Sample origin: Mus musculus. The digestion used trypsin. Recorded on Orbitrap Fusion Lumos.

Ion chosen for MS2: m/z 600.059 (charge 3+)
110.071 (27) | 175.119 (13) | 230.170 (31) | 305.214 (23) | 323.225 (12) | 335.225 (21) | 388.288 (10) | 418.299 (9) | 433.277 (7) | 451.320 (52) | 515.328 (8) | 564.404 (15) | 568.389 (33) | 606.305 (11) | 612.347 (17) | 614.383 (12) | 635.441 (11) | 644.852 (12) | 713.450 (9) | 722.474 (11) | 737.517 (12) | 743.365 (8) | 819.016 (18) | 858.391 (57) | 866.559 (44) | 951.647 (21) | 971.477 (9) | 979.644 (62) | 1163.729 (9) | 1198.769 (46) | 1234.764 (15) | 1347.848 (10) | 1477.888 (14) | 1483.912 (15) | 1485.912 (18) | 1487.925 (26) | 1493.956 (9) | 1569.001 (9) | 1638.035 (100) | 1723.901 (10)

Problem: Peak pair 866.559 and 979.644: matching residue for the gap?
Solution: The residue matching the gap of 113.085 is leucine or isoleucine (L/I), residue mass 113.084.

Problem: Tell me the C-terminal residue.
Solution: Lysine (K).

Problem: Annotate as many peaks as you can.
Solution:
- 305.214: tag ion
- 451.320: y1+
- 564.404: y2+
- 635.441: y3+
- 722.474: y4+
- 737.517: b1+
- 866.559: b2+
- 951.647: a3+
- 979.644: b3+
- 1163.729: b5+
- 1234.764: b6+
- 1347.848: b7+

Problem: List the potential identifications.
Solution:
  [TMTpro]-K[TMTpro]ELPSALK[TMTpro] | 99%

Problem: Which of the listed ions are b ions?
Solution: b1, b2, b3, b5, b6 and b7.

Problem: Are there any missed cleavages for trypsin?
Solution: Count: 1. Location: after K1.

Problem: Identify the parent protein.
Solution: Annexin A2 (Anxa2, P07356), residues 81 to 88.

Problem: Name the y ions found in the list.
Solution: y1, y2, y3 and y4.